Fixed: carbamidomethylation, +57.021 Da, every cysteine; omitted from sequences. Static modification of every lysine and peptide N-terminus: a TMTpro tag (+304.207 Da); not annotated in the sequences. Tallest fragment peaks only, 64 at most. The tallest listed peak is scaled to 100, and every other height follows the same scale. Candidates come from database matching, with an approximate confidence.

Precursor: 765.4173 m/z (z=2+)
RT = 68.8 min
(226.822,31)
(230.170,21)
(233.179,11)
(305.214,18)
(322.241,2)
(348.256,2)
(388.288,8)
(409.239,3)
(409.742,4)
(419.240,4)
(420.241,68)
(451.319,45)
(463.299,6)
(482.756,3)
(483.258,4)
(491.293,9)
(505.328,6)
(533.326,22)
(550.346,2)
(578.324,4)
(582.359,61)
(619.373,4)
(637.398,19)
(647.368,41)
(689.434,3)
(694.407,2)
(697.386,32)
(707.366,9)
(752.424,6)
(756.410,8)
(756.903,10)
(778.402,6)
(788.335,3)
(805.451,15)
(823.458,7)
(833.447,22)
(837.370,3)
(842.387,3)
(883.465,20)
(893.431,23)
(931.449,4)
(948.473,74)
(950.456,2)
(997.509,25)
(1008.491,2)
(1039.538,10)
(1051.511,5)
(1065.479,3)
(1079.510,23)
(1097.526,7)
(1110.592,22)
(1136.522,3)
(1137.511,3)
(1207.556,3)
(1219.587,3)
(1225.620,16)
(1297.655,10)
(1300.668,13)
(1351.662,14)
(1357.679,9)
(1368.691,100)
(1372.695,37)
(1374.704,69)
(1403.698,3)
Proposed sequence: DINWDMK [99%]
PTMs: only the fixed ones | Elemental formula: C56[13C]14H110N12[15N]4O19S | Calculated monoisotopic mass: 1528.8205 Da | Matched intensity: 50% | Cleavages seen: 6 of 6 | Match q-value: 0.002 | Precursor neutral mass: 1528.820 Da
Fragment matches:
(226.822,31) [unknown]
(230.170,21) [unknown]
(233.179,11) [unknown]
(305.214,18) [tag ion]
(322.241,2) [unknown]
(348.256,2) [unknown]
(388.288,8) [unknown]
(409.239,3) [unknown]
(409.742,4) [unknown]
(419.240,4) [unknown]
(420.241,68) [b1]
(451.319,45) [y1]
(463.299,6) [unknown]
(482.756,3) [unknown]
(483.258,4) [unknown]
(491.293,9) [unknown]
(505.328,6) [a2]
(533.326,22) [b2]
(550.346,2) [unknown]
(578.324,4) [unknown]
(582.359,61) [y2]
(619.373,4) [a3]
(637.398,19) [unknown]
(647.368,41) [b3]
(689.434,3) [unknown]
(694.407,2) [unknown]
(697.386,32) [y3]
(707.366,9) [unknown]
(752.424,6) [unknown]
(756.410,8) [precursor-H2O^2]
(756.903,10) [precursor-NH3^2]
(778.402,6) [unknown]
(788.335,3) [unknown]
(805.451,15) [a4]
(823.458,7) [unknown]
(833.447,22) [b4]
(837.370,3) [unknown]
(842.387,3) [unknown]
(883.465,20) [y4]
(893.431,23) [unknown]
(931.449,4) [b5-NH3]
(948.473,74) [b5]
(950.456,2) [unknown]
(997.509,25) [y5]
(1008.491,2) [unknown]
(1039.538,10) [unknown]
(1051.511,5) [unknown]
(1065.479,3) [unknown]
(1079.510,23) [b6]
(1097.526,7) [unknown]
(1110.592,22) [y6]
(1136.522,3) [unknown]
(1137.511,3) [unknown]
(1207.556,3) [unknown]
(1219.587,3) [unknown]
(1225.620,16) [unknown]
(1297.655,10) [unknown]
(1300.668,13) [unknown]
(1351.662,14) [unknown]
(1357.679,9) [unknown]
(1368.691,100) [unknown]
(1372.695,37) [unknown]
(1374.704,69) [unknown]
(1403.698,3) [unknown]

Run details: The protease here was trypsin. MS/MS acquired on Orbitrap Fusion Lumos.